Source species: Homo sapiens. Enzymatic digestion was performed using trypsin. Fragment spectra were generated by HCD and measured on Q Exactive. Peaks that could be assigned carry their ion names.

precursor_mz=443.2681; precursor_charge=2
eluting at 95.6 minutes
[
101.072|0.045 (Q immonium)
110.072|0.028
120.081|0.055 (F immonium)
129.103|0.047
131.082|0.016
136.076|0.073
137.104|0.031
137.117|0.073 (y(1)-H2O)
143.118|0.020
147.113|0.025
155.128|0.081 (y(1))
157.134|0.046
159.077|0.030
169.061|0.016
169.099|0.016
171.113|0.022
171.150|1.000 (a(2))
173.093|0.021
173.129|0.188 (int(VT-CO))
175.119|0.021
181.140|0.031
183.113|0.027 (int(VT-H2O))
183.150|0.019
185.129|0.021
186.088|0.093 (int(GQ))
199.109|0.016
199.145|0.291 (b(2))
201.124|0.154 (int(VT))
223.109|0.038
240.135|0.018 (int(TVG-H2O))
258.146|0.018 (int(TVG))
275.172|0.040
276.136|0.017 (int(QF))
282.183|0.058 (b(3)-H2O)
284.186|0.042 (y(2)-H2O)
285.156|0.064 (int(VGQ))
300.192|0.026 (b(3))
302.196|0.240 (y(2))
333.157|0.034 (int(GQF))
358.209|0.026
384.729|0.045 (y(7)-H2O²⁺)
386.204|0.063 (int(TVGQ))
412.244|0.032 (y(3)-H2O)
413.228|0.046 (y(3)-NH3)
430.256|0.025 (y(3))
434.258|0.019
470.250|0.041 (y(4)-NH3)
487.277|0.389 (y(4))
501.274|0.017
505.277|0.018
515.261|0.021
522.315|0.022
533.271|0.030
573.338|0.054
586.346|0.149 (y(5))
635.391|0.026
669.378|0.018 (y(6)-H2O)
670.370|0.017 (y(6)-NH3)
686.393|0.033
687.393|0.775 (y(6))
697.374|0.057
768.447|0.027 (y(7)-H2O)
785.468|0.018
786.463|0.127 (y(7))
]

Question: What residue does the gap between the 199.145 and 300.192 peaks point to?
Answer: A difference of 101.047 is observed; it matches threonine (T), residue mass 101.048.

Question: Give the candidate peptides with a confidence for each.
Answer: VVTVGQFK(+8), 99%

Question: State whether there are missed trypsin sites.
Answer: No missed cleavages.

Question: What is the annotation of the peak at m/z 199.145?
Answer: Peak at m/z 199.145, assigned b(2): the first 2 residues (VV), charge 1+.

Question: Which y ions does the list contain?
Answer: y1, y2, y3, y4, y5, y6 and y7.